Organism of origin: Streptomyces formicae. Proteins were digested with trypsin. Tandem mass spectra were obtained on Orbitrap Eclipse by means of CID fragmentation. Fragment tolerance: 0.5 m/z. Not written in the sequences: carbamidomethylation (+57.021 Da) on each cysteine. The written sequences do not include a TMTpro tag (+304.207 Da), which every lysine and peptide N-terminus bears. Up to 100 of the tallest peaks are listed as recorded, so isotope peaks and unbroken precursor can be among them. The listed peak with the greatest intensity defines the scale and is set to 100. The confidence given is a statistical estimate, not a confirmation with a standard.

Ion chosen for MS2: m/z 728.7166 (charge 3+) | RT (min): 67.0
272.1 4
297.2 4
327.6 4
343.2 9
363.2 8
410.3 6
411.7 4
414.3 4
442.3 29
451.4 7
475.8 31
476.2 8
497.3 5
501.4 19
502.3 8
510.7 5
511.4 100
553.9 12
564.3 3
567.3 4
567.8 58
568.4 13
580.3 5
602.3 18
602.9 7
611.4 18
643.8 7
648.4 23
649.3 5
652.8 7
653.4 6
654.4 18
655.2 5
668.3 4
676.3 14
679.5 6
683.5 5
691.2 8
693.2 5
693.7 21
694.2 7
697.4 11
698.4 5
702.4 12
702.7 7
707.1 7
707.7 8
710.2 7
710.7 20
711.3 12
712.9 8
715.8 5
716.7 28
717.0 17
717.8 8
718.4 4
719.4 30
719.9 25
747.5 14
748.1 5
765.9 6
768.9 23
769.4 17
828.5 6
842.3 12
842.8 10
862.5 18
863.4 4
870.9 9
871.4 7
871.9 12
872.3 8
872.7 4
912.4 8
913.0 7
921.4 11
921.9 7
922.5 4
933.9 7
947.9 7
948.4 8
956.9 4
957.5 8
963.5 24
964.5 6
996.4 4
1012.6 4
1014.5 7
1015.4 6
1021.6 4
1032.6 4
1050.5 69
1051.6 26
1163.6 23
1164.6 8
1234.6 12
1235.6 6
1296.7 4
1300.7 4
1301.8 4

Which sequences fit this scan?
HPDAPQAISTDVFGTAPR
ID confidence: 99%

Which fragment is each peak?
y2 272.1, y3 343.2, y5 501.4, y6 648.4, y7 747.5, y8 862.5, y9 963.5, y10 1050.5, y11 1163.6, y12 1234.6, y15 2+ 765.9, y17 2+ 871.9, b1 442.3, b3 654.4, b6 2+ 475.8, b7 1021.6, b8 2+ 567.8, b9 2+ 611.4, b11 2+ 719.4, b12 2+ 768.9, b13 2+ 842.3, b14 2+ 870.9, b15 2+ 921.4, b9-H2O 2+ 602.3, a1 414.3, a2 511.4, a4 697.4, y5 13C 502.3, y6 13C 649.3, y8 13C 863.4, y9 13C 964.5, y10 13C 1051.6, y11 13C 1164.6, y12 13C 1235.6

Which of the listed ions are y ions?
y2, y3, y5, y6, y7, y8, y9, y10, y11, y12, y15 and y17.

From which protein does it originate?
Regulator of polyketide synthase expression (KY5_2464, A0A291Q7A4), residues 85 to 102.